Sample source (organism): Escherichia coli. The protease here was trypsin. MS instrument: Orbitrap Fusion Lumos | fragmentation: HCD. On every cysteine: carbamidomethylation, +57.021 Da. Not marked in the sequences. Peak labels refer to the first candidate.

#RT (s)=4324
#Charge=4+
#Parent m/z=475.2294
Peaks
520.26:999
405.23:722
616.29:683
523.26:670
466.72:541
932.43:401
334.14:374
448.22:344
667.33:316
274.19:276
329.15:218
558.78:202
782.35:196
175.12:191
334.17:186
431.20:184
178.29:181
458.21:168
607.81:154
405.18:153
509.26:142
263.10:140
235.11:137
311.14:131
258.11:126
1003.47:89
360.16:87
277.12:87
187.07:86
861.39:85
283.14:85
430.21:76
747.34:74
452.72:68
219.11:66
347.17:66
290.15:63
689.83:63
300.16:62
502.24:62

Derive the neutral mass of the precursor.
1896.888 Da, where the mass equals 4 times (m/z − 1.00728).

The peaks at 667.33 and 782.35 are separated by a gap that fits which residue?
The gap is 115.02, which matches aspartate (D), residue mass 115.03.

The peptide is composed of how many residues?
It contains 16 residues.

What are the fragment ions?
y1 at 175.12 | y2 at 274.19 | y3 at 405.23 | y4 at 520.26 | y5 at 667.33 | y5++ at 334.17 | y6 at 782.35 | b7 at 861.39 | b7++ at 431.20 | b8 at 932.43 | b8++ at 466.72 | b9++ at 523.26 | b10++ at 558.78 | b11++ at 616.29 | b12++ at 689.83 | b13++ at 747.34 | b8-NH3++ at 458.21 | internal-AD at 187.07 | internal-FA at 219.11 | internal-DF-CO at 235.11 | internal-DF at 263.10 | internal-FAA at 290.15 | internal-IAD at 300.16 | internal-DFA at 334.14 | internal-DFAA at 405.18

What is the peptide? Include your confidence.
FKDHDFAAIADFDMVR [0.99]